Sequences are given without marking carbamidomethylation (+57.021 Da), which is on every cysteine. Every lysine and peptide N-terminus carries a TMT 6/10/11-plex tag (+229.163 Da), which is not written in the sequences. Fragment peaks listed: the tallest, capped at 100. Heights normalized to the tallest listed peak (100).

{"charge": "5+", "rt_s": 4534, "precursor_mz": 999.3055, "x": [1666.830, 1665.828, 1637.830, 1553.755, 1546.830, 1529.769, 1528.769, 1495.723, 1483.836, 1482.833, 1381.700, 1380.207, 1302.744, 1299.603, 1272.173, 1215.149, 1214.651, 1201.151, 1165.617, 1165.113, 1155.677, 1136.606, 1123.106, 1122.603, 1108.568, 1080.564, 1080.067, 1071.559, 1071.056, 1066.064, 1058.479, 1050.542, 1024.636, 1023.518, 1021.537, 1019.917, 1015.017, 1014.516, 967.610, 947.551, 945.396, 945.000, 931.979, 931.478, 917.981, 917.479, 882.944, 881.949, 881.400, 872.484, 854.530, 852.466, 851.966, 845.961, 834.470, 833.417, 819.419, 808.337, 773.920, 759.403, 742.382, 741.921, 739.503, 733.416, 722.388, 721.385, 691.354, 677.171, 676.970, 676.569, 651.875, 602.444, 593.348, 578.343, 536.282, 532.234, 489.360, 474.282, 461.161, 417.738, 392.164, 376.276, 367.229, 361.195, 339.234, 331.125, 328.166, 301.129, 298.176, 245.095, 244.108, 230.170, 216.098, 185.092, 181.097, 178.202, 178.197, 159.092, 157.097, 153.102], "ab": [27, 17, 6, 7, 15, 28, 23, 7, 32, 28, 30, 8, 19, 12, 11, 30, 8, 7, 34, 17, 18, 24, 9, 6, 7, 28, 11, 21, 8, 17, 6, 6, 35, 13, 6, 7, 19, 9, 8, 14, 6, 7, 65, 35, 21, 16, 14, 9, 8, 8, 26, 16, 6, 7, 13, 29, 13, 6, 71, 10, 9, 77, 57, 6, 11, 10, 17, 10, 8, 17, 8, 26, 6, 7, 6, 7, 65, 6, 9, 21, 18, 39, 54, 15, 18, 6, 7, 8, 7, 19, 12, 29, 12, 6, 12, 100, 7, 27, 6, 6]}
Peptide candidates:
* HPQELLTSMDFHPVPSIIGVNTDECGWGVPM(+15.99)FMGLDHIIK, probability 99%
Theoretical neutral mass: 4991.4888 Da; Mass error: +0.5 ppm; Share of listed intensity explained: 72%; Bonds covered: 26 of 39; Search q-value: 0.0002; Organism: Mus musculus; Measured neutral mass: 4991.491 Da; Order not fixed by the main ion series: P2-E4, T7-D10, P15-S16, N21-G26, G28-V29, P30-M31
Fragment ions:
376.276  y1
489.360  y2
602.444  y3
739.503  y4
854.530  y5
967.610  y6
1024.636  y7
1155.677  y8
578.343  y8^2+
1302.744  y9
651.875  y9^2+
1546.830  y11
773.920  y11^2+
851.966  y13^2+
945.000  y14^2+
367.229  b1
721.385  b4
361.195  b4^2+
834.470  b5
417.738  b5^2+
947.551  b6
474.282  b6^2+
1381.700  b10
691.354  b10^2+
1528.769  b11
1665.828  b12
833.417  b12^2+
881.949  b13^2+
931.478  b14^2+
1023.518  b16^2+
1080.067  b17^2+
1136.606  b18^2+
1165.113  b19^2+
1214.651  b20^2+
1482.833  y11-CH4SO
741.921  y11-CH4SO^2+
1014.516  b16-H2O^2+
1071.056  b17-H2O^2+
1071.559  b17-NH3^2+
339.234  a1
1637.830  a12
157.097  int. GV
185.092  int. PS
216.098  int. NT
244.108  int. GW
245.095  int. PM(+15.99)
298.176  int. PSI
301.129  int. GWG
331.125  int. NTD
392.164  int. PM(+15.99)F
461.161  int. CGWG
159.092  imm. W
230.170  cleaved tag
931.979  b14^2+ M+1
1015.017  b16-H2O^2+ M+1
1165.617  b19^2+ M+1
1483.836  y11-CH4SO M+1
1529.769  b11 M+1
1666.830  b12 M+1

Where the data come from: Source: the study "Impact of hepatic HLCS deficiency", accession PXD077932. Sampled organism(s): Mus musculus. Study of how liver-specific loss of the biotin ligase Hlcs, which removes all biotin-dependent carboxylation, changes the liver proteome. Livers of 24 h fasted Hlcs floxed mice injected with eGFP (control) or iCre virus were pooled in one TMT 10-plex set and fractionated into 24 fractions. Recorded for this sample: run type: fraction series; material: liver; genotype: Hlcs floxed; time: 24 h fasted; tmt mix: eGFP-injected control and iCre-injected Hlcs liver knockout; fraction: 11. Proteins were proteolysed with trypsin. The measurements used Orbitrap Fusion Lumos as the mass spectrometer and HCD for fragmentation.